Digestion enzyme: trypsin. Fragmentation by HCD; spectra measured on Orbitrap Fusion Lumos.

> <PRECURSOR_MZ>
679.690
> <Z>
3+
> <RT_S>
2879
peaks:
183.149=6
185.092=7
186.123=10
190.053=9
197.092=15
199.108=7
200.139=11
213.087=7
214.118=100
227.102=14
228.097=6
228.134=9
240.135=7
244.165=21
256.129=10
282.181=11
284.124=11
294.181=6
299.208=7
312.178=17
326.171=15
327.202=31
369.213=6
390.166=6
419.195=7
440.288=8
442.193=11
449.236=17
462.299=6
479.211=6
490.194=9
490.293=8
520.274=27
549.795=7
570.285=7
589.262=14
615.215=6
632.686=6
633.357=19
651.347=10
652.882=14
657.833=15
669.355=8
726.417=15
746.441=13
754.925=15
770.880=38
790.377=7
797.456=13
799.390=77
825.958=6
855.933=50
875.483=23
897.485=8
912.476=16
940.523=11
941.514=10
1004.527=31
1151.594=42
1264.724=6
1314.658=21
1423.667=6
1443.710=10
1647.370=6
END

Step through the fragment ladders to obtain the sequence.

The 3+ precursor ion, m/z 679.690, has neutral mass 2036.048 Da.

y ladder from the C-terminus, baseline water + proton = 19.018:
y2 312.178: +293.160 = tentatively H + R, order unknown
y3 449.236: +137.058 = H
y4 520.274: +71.038 = A
y5 633.357: +113.083 = L/I
y6 746.441: +113.084 = L/I
y7 875.483: +129.042 = E
y8 1004.527: +129.044 = E
y9 1151.594: +147.067 = F
y10 1314.658: +163.064 = Y
y11 1443.710: +129.052 = E
What remains between the final y ion and the whole peptide (MH+)? 593.35 = a stretch of undetermined residues

Stepping through the b ions from the N-terminus, beginning from a proton (1.007):
b2 214.118: +213.111 = tentatively G + R, or N + V, order unknown
b3 327.202: +113.084 = L/I
b4 440.288: +113.086 = L/I

Joining the ladders at b 440.288 and y 1443.710: 154.06 = tentatively G + P, order unknown

These steps get as far as <gap 213.111>LL<gap 154.06>EYFEELLAH<gap 293.160>, leaving the gaps open. L is written for L/I.

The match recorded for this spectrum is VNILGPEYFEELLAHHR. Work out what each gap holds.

213.111: VN, 213.111 by calculation
154.06: GP, 154.074 by calculation
293.160: HR, 293.160 by calculation
Its calculated mass is 2036.048 Da, and the precursor gives 2036.048.

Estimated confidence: very high
Peak annotations:
- a2, 186.12
- b2-17, 197.09
- int(PE-28), 199.11
- int(NI-28), 200.14
- b2, 214.12
- int(PE), 227.10
- int(NI), 228.13
- int(GPE), 284.12
- a3, 299.21
- y2, 312.18
- b3, 327.20
- int(PEY), 390.17
- b4, 440.29
- y3, 449.24
- y4, 520.27
- y5, 633.36
- y10(2+), 657.83
- y6, 746.44
- y12(2+), 770.88
- y13(2+), 799.39
- y14(2+), 855.93
- y7, 875.48
- y15(2+), 912.48
- y8, 1004.53
- y9, 1151.59
- y10, 1314.66
- y11, 1443.71